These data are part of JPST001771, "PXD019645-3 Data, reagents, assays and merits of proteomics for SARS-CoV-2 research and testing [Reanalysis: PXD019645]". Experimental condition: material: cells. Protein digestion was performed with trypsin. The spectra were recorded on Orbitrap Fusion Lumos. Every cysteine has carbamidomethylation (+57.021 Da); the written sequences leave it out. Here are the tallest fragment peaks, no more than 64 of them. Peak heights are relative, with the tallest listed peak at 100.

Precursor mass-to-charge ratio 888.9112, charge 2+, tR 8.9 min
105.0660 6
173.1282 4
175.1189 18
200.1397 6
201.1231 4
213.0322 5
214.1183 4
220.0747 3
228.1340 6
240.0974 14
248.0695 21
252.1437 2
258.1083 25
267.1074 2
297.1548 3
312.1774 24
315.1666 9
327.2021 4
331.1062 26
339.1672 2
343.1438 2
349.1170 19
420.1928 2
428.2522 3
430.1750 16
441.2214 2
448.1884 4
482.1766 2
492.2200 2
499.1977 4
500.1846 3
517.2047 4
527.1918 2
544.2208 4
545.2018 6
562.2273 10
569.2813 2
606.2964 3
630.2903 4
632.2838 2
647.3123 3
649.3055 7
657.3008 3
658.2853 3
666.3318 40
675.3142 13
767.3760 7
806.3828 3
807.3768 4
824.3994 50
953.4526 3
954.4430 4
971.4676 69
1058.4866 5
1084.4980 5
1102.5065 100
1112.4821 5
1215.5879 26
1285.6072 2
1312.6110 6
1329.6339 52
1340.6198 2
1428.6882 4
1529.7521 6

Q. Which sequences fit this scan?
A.
#1 SCTVNIMFGTPQEHR (confidence 99%)

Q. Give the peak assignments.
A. 175.1189 is y1 +R, 312.1774 is y2 +H, 441.2214 is y3 +E, 569.2813 is y4 +Q, 666.3318 is y5 +P, 767.3760 is y6 +T, 824.3994 is y7 +G, 971.4676 is y8 +F, 1102.5065 is y9 +M, 1215.5879 is y10 +I, 1329.6339 is y11 +N, 1529.7521 is y13 +TV, 248.0695 is b2 +SC, 349.1170 is b3 +T, 448.1884 is b4 +V, 562.2273 is b5 +N, 675.3142 is b6 +I, 649.3055 is y5-17, 806.3828 is y7-18, 807.3768 is y7-17, 953.4526 is y8-18, 954.4430 is y8-17, 1084.4980 is y9-18, 1312.6110 is y11-17, 331.1062 is b3-18, 430.1750 is b4-18, 544.2208 is b5-18, 545.2018 is b5-17, 657.3008 is b6-18, 658.2853 is b6-17, 220.0747 is a2, 420.1928 is a4, 647.3123 is a6, 173.1282 is TV-28 internal, 200.1397 is NI-28 internal, 201.1231 is TV internal, 214.1183 is VN internal, 228.1340 is NI internal, 240.0974 is QE-18 internal, 258.1083 is QE internal, 267.1074 is EH internal, 297.1548 is TVN-18 internal, 315.1666 is TVN internal, 327.2021 is VNI internal, 428.2522 is TVNI internal, 492.2200 is PQEH internal

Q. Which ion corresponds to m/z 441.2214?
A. That peak, m/z 441.2214, is y3: the last 3 residues (EHR), charge 1+.

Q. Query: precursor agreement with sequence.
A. Calculation gives m/z 888.9114, hence an error of -0.3 ppm.

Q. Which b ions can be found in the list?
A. b2, b3, b4, b5 and b6.